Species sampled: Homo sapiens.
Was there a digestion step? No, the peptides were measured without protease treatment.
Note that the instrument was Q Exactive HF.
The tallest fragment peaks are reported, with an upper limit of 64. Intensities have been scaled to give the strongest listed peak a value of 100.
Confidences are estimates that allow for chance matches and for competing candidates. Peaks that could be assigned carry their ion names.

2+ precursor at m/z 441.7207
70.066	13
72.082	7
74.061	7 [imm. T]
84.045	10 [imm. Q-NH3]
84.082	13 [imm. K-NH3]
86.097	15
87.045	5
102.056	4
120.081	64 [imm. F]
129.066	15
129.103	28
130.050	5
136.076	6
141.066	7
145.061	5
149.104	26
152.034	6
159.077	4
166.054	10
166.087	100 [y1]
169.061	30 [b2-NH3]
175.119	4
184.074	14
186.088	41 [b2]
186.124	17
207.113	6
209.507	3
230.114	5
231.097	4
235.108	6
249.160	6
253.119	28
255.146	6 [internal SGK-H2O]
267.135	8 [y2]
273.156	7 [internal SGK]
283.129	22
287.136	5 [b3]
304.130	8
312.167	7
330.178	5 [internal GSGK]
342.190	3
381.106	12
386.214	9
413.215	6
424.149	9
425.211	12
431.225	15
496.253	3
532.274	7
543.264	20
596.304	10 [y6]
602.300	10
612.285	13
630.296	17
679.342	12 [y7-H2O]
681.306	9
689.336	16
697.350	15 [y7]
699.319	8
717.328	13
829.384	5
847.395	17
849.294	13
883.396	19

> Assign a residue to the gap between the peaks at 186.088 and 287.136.
The interval measures 101.048 and matches threonine (T), residue mass 101.048.

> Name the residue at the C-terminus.
Phenylalanine, symbol F.

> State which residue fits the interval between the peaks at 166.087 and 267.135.
gap=101.048; residue=threonine (T); residue mass=101.048

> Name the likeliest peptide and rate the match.
GQTGSGKTF (secure, 99%)
Likely interfering peptide: GQRGSGSSF (2+), giving y2 253.12, b3 342.19, b6 543.26, b7 630.30, b8 717.33